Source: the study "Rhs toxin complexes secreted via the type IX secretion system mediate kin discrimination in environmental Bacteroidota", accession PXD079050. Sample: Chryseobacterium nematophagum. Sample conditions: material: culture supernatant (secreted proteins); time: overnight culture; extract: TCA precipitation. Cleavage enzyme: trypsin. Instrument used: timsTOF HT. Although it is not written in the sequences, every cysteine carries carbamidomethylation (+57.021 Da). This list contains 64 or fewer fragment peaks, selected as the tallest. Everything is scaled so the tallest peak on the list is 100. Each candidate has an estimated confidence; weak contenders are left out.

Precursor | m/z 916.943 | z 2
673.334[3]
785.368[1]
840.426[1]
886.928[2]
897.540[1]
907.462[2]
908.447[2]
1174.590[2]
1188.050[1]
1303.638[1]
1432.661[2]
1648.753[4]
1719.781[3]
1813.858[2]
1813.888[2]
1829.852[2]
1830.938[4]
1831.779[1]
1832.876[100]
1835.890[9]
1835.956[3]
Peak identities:
y5 673.334
y9 1174.590
y10 1303.638
y11 1432.661
y13 1648.753
y14 1719.781
precursor 1832.876
Proposed sequence: IASEEEPKFEFYTSR (confidence 90%)
PTMs: none
Calculated monoisotopic mass: 1831.8628 Da
Intensity explained: 77%
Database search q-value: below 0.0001
Neutral mass: 1831.871 Da